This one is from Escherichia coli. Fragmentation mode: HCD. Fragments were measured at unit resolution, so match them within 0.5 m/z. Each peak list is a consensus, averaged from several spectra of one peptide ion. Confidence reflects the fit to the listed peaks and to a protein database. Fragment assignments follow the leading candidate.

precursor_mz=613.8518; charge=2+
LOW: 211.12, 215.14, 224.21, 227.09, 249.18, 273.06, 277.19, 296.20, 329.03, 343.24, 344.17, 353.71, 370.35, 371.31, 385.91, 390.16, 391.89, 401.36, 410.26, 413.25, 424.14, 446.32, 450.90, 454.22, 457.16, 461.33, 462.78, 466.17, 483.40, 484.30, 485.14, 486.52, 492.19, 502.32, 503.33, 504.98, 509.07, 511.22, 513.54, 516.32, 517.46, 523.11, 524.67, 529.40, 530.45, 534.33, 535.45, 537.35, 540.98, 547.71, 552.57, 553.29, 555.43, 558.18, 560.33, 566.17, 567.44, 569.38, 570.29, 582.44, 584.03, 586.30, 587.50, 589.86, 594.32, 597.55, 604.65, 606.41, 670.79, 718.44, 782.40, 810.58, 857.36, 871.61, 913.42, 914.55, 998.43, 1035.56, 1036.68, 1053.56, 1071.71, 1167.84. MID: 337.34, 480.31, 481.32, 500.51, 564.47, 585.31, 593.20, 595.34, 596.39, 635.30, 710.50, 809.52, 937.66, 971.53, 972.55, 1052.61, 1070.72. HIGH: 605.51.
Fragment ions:
971.53,y9
1070.72,y10
370.35,b3
484.30,b5
710.50,b7
809.52,b8
937.66,b9
1052.61,b10
410.26,b4-NH3
810.58,b8 isotope
1071.71,y10 isotope
Best match: RVNGGLLVQDR
Confidence: confident
Calculated mass: 1225.6891 Da
Matched intensity: 16%
Protein's organism: Escherichia coli
Residues the ladder does not order: none